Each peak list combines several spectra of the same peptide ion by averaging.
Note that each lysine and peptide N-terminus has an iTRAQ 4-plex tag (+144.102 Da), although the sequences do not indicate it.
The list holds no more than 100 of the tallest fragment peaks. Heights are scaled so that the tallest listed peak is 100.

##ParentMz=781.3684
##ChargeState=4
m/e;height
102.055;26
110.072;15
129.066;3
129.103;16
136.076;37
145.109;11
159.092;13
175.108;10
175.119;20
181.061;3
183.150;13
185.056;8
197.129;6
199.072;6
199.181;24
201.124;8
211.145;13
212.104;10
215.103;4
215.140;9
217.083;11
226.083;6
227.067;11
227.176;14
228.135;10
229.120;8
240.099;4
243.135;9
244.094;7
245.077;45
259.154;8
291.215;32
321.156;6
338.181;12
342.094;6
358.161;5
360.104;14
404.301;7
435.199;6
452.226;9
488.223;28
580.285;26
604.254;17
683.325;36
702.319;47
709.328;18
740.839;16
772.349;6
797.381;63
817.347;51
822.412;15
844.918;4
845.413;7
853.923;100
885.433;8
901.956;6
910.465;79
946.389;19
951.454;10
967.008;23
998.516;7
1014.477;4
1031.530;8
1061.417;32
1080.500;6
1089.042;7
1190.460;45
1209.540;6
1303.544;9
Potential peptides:
- NNDDVDEDELLIIDREEELEQNYR: 99%
Elemental formula: C127[13C]3H204N35[15N]O53; Monoisotopic mass: 3121.4445 Da; Explained intensity: 81%; Residues whose order the peaks leave open: N2-D3, D4-V5
Peak annotations:
853.923,y(13)++
910.465,y(14)++
797.381,y(12)++
817.347,b(6)
702.319,b(5)
1190.460,b(9)
245.077,internal-DE
136.076,imm(Y)
683.325,y(10)++
1061.417,b(8)
488.223,b(3)
102.055,imm(E)
580.285,y(4)
199.181,internal-LL-CO
967.008,y(15)++
175.119,y(1)
946.389,b(7)
709.328,y(5)
740.839,y(11)++
822.412,y(6)
360.104,internal-DED
227.176,internal-LL
338.181,y(2)
217.083,internal-DE-CO
145.109,cleaved tag
227.067,internal-DE-H2O
951.454,y(7)
243.135,internal-EL
1303.544,b(10)
215.140,internal-EL-CO
452.226,y(3)
229.120,internal-ID
259.154,b(1)
201.124,internal-ID-CO
1031.530,y(16)++
845.413,y(13)-NH3++
1089.042,y(17)++
321.156,y(2)-NH3
1080.500,y(8)
1209.540,y(9)
435.199,y(3)-NH3
901.956,y(14)-NH3++
342.094,internal-DED-H2O
358.161,internal-DEL
844.918,y(13)-H2O++
215.103,internal-DV

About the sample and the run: The biological material was derived from Plasmodium falciparum. The data were collected using HCD fragmentation.